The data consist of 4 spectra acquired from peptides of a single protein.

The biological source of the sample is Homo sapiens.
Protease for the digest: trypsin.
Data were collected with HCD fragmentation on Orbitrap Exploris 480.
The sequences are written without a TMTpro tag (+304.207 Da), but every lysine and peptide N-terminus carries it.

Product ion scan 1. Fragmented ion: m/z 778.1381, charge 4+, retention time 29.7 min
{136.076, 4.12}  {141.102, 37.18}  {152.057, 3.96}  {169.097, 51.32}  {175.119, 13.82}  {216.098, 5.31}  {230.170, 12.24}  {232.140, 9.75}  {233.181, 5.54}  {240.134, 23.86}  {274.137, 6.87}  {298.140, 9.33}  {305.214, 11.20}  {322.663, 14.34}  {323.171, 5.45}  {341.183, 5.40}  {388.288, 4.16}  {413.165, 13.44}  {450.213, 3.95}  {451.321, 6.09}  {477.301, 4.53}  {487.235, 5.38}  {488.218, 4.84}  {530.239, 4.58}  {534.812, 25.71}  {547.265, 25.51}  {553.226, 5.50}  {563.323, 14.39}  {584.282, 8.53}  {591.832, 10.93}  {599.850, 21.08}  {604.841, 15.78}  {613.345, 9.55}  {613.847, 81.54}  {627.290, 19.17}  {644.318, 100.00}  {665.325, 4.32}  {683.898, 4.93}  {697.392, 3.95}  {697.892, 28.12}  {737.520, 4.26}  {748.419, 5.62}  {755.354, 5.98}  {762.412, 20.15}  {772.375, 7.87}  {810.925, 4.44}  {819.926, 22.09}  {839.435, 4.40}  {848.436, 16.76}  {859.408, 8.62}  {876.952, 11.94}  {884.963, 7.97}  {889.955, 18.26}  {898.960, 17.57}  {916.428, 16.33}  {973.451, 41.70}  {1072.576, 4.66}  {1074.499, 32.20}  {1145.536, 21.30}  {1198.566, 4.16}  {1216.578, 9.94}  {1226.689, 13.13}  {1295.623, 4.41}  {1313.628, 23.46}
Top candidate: KSEDGTPAEDGTPAATGGSQPPSMGR
Estimated probability: 0.99
Identified fragments: 141.10 is PA-28 internal | 169.10 is PA internal | 175.12 is y1 | 216.10 is SQ internal | 232.14 is y2 | 240.13 is PAA internal | 274.14 is y5^2 | 298.14 is PAE internal | 305.21 is whole tag | 322.66 is y6^2 | 323.17 is QPP internal | 341.18 is TPAA internal | 413.17 is PAED internal | 450.21 is y4 | 477.30 is b3^2 | 487.24 is y10^2 | 530.24 is y5-17 | 534.81 is b4^2 | 547.27 is y5 | 563.32 is b5^2 | 604.84 is b6-18^2 | 613.85 is b6^2 | 627.29 is y6-17 | 644.32 is y6 | 697.89 is b8^2 | 737.52 is b1 | 755.35 is y7-17 | 762.41 is b9^2 | 772.38 is y7 | 810.93 is b10-18^2 | 819.93 is b10^2 | 839.44 is b11-18^2 | 848.44 is b11^2 | 859.41 is y8 | 889.96 is b12-18^2 | 898.96 is b12^2 | 916.43 is y9 | 973.45 is y10 | 1074.50 is y11 | 1145.54 is y12 | 1198.57 is y13-18 | 1216.58 is y13 | 1226.69 is b6 | 1295.62 is y14-18 | 1313.63 is y14

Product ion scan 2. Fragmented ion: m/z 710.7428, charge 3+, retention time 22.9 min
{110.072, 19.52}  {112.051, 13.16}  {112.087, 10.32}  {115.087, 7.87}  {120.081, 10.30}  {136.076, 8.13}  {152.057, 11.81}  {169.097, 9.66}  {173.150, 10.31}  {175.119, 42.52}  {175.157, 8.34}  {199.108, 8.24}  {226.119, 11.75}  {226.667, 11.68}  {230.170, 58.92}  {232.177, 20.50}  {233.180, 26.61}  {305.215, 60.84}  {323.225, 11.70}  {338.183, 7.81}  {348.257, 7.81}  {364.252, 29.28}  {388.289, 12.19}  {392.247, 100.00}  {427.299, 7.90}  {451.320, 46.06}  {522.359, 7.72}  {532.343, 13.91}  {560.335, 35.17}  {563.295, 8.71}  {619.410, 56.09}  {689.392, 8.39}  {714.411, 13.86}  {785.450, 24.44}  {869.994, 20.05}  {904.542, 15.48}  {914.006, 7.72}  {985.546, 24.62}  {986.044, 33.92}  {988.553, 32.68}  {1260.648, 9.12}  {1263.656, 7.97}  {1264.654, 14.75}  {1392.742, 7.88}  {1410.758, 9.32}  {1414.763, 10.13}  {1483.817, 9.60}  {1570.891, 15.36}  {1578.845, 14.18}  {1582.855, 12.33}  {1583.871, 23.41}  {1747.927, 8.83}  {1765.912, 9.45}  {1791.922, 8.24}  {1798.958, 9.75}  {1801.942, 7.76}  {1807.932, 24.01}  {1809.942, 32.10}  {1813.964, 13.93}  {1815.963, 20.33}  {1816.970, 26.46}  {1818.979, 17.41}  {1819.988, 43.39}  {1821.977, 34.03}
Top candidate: SPAPGAPTRSPSTPAK
Estimated probability: 0.99
Identified fragments: 112.09 is immonium R-17 | 226.12 is APG internal | 305.22 is whole tag | 364.25 is a1 | 392.25 is b1 | 451.32 is y1 | 522.36 is y2 | 532.34 is a3 | 560.34 is b3 | 619.41 is y3 | 714.41 is b5 | 785.45 is b6 | 869.99 is y15^2 | 904.54 is y6 | 1410.76 is b12 | 1570.89 is y13

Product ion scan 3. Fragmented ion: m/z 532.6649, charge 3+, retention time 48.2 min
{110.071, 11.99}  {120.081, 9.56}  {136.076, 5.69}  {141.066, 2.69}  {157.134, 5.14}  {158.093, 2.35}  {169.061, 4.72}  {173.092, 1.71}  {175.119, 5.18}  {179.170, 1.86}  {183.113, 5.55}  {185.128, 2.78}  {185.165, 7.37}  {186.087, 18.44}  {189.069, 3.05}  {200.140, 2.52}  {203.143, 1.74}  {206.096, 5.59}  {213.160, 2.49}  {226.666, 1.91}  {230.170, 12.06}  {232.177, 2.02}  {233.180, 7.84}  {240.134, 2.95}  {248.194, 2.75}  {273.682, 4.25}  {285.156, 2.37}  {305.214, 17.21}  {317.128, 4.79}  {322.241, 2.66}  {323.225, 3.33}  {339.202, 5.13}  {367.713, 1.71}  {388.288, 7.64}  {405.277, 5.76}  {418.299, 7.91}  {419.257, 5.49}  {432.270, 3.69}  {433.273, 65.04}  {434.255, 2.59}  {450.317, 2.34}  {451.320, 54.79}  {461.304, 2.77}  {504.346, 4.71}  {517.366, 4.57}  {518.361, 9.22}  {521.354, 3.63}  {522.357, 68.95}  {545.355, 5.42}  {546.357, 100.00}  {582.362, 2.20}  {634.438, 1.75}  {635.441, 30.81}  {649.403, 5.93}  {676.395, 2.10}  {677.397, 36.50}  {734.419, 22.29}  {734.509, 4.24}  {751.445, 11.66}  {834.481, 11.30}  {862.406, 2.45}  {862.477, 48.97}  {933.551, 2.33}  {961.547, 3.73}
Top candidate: QLMGQVLAK
Estimated probability: 0.99
Identified fragments: 157.13 is LA-28 internal | 158.09 is GQ-28 internal | 185.13 is LA internal | 185.17 is VL-28 internal | 186.09 is GQ internal | 189.07 is MG internal | 213.16 is VL internal | 285.16 is GQV internal | 305.21 is whole tag | 317.13 is MGQ internal | 405.28 is a1 | 433.27 is b1 | 451.32 is y1 | 504.35 is y2-18 | 518.36 is a2 | 522.36 is y2 | 546.36 is b2 | 582.36 is y8^2 | 635.44 is y3 | 649.40 is a3 | 677.40 is b3 | 734.42 is b4 | 734.51 is y4 | 834.48 is a5 | 862.48 is b5 | 933.55 is a6 | 961.55 is b6

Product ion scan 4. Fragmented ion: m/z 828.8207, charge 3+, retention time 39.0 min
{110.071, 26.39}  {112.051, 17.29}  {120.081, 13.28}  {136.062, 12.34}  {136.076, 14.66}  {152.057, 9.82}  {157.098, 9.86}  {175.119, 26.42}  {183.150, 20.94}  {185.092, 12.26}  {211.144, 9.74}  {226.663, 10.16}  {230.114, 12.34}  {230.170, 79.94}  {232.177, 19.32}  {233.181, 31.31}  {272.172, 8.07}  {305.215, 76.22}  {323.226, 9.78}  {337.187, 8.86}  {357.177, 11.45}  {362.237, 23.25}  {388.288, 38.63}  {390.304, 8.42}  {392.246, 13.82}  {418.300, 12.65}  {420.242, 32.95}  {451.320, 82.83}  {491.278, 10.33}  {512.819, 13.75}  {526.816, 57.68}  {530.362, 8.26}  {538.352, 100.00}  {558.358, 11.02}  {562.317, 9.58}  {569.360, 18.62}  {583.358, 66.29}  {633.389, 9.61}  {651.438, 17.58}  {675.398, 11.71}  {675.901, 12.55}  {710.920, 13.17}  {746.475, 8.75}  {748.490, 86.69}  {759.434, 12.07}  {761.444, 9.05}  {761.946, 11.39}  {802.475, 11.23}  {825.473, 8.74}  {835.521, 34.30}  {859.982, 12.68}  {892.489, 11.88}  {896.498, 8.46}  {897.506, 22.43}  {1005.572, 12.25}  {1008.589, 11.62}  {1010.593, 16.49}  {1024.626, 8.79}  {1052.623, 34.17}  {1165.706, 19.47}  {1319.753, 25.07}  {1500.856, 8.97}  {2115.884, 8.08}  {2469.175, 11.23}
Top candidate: DAKEIPSATQSPISK
Estimated probability: 0.99
Identified fragments: 157.10 is PS-28 internal | 183.15 is IP-28 internal | 185.09 is PS internal | 211.14 is IP internal | 230.11 is TQ internal | 305.22 is whole tag | 357.18 is PSAT internal | 392.25 is a1 | 420.24 is b1 | 451.32 is y1 | 491.28 is b2 | 526.82 is b4^2 | 538.35 is y2 | 583.36 is b5^2 | 633.39 is AKE internal | 651.44 is y3 | 675.40 is b7^2 | 675.90 is b7^2 iso1 | 710.92 is b8^2 | 746.48 is AKEI internal | 748.49 is y4 | 761.44 is b9^2 | 761.95 is b9^2 iso1 | 825.47 is b10^2 | 835.52 is y5 | 859.98 is b11-18^2 | 1024.63 is a4 | 1052.62 is b4 | 1165.71 is b5 | 1319.75 is y10

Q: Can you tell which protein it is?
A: Myb-binding protein 1A (MYBBP1A, Q9BQG0).

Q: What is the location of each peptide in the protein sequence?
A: QLMGQVLAK (1054-1062), DAKEIPSATQSPISK (1153-1167), KSEDGTPAEDGTPAATGGSQPPSMGR (1185-1210), SPAPGAPTRSPSTPAK (1232-1247).

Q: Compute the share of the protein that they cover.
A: Out of 1328 residues, 66; that is 5%.